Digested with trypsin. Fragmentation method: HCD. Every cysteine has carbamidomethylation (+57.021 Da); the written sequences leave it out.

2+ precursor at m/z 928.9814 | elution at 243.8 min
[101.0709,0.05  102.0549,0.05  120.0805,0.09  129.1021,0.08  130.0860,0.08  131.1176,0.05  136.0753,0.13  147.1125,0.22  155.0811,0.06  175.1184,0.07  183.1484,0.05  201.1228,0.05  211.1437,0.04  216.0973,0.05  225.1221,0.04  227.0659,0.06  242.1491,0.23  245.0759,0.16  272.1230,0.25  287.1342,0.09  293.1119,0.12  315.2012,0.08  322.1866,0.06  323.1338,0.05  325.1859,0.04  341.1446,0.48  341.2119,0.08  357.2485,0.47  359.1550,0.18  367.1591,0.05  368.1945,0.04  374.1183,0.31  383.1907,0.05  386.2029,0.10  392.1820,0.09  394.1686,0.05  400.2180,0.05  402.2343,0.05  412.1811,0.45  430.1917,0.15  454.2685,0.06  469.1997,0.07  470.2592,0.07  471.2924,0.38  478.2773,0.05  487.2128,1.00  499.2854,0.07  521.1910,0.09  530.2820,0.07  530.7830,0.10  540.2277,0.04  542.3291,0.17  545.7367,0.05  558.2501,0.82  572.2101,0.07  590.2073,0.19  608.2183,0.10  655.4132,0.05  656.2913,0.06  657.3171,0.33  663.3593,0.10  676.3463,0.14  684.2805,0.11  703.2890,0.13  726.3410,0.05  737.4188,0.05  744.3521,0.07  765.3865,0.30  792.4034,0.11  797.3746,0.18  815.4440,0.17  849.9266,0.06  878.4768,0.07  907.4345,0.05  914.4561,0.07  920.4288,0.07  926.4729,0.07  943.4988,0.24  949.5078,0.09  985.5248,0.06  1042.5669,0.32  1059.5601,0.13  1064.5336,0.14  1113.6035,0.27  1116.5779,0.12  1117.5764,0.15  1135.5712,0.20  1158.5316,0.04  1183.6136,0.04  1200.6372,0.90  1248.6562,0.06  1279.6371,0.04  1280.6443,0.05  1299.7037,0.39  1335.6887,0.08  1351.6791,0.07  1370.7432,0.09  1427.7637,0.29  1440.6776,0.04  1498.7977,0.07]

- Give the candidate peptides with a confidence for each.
  - (carb)-DLSAGAVSAVQCIANPIK | 99%

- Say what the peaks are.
  immonium Q at 101.0709, y1-H2O at 129.1021, y1-NH3 at 130.0860, y1 at 147.1125, internal-PI-CO at 183.1484, internal-LS at 201.1228, internal-PI at 211.1437, internal-SAG at 216.0973, b2 at 272.1230, internal-SAGA at 287.1342, internal-NPI at 325.1859, b3-H2O at 341.1446, y3 at 357.2485, b3 at 359.1550, internal-SAVQ at 386.2029, b4-H2O at 412.1811, b4 at 430.1917, y4-NH3 at 454.2685, b5-H2O at 469.1997, y4 at 471.2924, b5 at 487.2128, y5 at 542.3291, b6 at 558.2501, y6 at 655.4132, b7 at 657.3171, b8-H2O at 726.3410, b8 at 744.3521, b9-H2O at 797.3746, y7 at 815.4440, b10 at 914.4561, y8-NH3 at 926.4729, y8 at 943.4988, y9 at 1042.5669, y10 at 1113.6035, y11-NH3 at 1183.6136, y11 at 1200.6372, y12 at 1299.7037, y13 at 1370.7432, y14 at 1427.7637, y15 at 1498.7977

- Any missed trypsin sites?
  No missed sites.

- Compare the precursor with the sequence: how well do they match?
  The error is +1.1 ppm relative to the theoretical m/z of 928.9804.

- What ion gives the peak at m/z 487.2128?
  At m/z 487.2128 the ion is b5, which denotes the first 5 residues (DLSAG), charge 1+.

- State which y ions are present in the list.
  y1, y3, y4, y5, y6, y7, y8, y9, y10, y11, y12, y13, y14 and y15.